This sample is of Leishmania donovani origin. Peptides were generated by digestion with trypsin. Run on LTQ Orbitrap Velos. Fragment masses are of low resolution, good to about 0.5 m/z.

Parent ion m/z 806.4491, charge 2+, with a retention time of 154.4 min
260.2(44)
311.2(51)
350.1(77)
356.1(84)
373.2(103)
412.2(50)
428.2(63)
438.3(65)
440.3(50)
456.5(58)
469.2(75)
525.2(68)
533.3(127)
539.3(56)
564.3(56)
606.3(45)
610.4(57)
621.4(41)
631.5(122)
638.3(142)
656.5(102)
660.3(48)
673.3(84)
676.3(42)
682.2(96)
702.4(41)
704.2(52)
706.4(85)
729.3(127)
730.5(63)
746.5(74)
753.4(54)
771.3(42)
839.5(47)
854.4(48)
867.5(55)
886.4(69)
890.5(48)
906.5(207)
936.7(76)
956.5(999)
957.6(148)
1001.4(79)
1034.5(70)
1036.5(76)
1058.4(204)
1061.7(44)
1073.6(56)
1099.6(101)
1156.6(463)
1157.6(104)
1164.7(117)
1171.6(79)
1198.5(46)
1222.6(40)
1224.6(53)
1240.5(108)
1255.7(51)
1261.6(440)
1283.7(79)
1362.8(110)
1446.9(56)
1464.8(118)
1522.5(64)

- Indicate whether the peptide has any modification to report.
  Yes. Modification entry: methylation on E7.

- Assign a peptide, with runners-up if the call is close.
  VLGSVGE(+14.02)PINVEAWK
Match confidence: high
Alternative assignments: none found

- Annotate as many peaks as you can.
  b5-H2O+ at 438.3 | y4+ at 533.3 | b7-H2O+ at 638.3 | b7+ at 656.5 | y6-NH3+ at 729.3 | y6+ at 746.5 | b8+ at 753.4 | y8+ at 956.5 | y8+ isotope at 957.6 | b11-H2O+ at 1061.7 | y9+ at 1099.6 | y10+ at 1156.6 | y10+ isotope at 1157.6 | y11+ at 1255.7 | b13-H2O+ at 1261.6

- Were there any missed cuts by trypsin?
  None present.

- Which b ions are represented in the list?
  b7 and b8.

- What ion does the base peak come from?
  At m/z 956.5 the ion is y8+, which denotes the last 8 residues (PINVEAWK), charge 1+.

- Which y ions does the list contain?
  y4, y6, y8, y9, y10 and y11.